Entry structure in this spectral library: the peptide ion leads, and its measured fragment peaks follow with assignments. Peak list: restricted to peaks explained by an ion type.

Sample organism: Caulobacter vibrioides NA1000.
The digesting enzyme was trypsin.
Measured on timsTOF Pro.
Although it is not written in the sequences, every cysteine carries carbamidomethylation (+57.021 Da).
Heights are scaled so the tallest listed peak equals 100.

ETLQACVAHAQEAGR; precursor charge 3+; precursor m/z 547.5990
1169.550[100] (y11),
631.314[65] (y6),
1280.582[62] (y12-NH3),
839.412[53] (y8),
1098.513[52] (y10),
768.371[49] (y7),
640.298[45] (y12-H2O^2),
560.276[23] (y5),
938.479[21] (y9),
649.306[12] (y12^2),
454.227[6] (b4-H2O),
402.182[6] (int ACVA),
822.390[5] (y8-NH3),
756.370[4] (y14^2),
343.195[4] (int TLQ)
How sure: confident

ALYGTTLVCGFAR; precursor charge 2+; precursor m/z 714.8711
709.347[100] (y6),
610.277[88] (y5),
1081.545[71] (y10),
1244.610[64] (y11),
822.433[57] (y7),
923.482[56] (y8),
1226.601[39] (y11-H2O),
450.246[29] (y4),
705.864[21] (precursor-H2O^2),
589.300[16] (b6-H2O),
1024.525[11] (y9),
506.258[10] (b5),
322.138[8] (int YGT),
405.214[8] (b4),
532.272[7] (y10-H2O^2),
905.458[6] (y8-H2O),
906.446[5] (y8-NH3),
607.310[5] (b6),
702.384[4] (b7-H2O),
593.253[4] (y5-NH3),
246.152[4] (y2),
393.222[4] (y3),
304.130[4] (int YGT-H2O),
1064.523[4] (y10-NH3),
433.223[4] (y4-NH3),
277.156[3] (int LY),
541.281[3] (y10^2),
1063.551[3] (y10-H2O)
How sure: confident

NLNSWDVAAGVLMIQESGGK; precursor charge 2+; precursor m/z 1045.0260
2089.039[100] (precursor),
1260.665[27] (y13),
1118.586[25] (y11),
900.426[15] (b8),
605.290[15] (y6),
1189.625[14] (y12),
829.386[13] (b7),
718.376[12] (y7),
429.210[11] (b4),
971.458[9] (b9),
849.417[8] (y8),
597.280[7] (b5-H2O),
962.498[7] (y9),
587.294[7] (a5),
1127.550[6] (b11),
954.434[6] (b9-NH3),
1028.487[5] (b10),
812.353[5] (b7-NH3),
348.188[5] (y4),
713.292[4] (b6-NH3),
477.228[4] (y5),
1061.572[4] (y10),
615.292[4] (b5),
811.376[3] (b7-H2O),
953.455[3] (b9-H2O),
1109.529[3] (b11-H2O),
1240.638[3] (b12),
1861.931[3] (y18),
503.190[3] (int NSWD),
1484.763[3] (b14),
325.154[2] (b3-NH3),
411.194[2] (b4-H2O),
1371.682[2] (b13),
943.463[2] (a9),
342.176[1] (b3),
261.156[1] (y3),
1036.026[1] (precursor-H2O^2),
712.314[1] (b6-H2O)
How sure: confident